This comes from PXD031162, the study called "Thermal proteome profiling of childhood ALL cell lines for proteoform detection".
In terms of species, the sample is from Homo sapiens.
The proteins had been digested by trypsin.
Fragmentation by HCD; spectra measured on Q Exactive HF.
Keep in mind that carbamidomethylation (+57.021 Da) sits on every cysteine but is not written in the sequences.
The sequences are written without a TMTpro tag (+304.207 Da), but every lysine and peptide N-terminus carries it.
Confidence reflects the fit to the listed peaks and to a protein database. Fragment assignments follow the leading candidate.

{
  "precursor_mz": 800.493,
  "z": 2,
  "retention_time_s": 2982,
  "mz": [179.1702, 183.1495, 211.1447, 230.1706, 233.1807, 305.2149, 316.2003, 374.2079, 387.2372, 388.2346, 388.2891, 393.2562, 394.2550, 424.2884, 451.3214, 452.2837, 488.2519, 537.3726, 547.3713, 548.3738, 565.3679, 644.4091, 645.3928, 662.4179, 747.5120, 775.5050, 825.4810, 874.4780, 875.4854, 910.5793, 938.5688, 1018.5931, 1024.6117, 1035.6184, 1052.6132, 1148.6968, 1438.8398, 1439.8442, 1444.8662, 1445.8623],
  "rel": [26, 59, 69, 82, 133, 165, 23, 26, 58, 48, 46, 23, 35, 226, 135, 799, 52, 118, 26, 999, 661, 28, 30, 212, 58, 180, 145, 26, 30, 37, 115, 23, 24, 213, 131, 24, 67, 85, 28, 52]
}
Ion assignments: 183.1495 LP-CO internal; 211.1447 LP internal; 305.2149 intact tag; 374.2079 PIY internal; 424.2884 a1; 451.3214 y1; 452.2837 b1; 488.2519 PIYN internal; 537.3726 a2; 548.3738 y2; 565.3679 b2; 644.4091 b3-H2O; 645.3928 y3-NH3; 662.4179 b3; 747.5120 a4; 775.5050 b4; 825.4810 y4; 910.5793 a5; 938.5688 b5; 1018.5931 y6-NH3; 1024.6117 a6; 1035.6184 y6; 1052.6132 b6; 1148.6968 y7
Best match: FLPIYNPK (confidence 99%)
Mods: only the fixed ones | Chemical formula: C66[13C]14H124N12[15N]4O17 | Share of listed intensity explained: 85% | Bond coverage: 7 of 7 | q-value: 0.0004 | Neutral mass: 1598.971 Da | Stretches of unproven order: none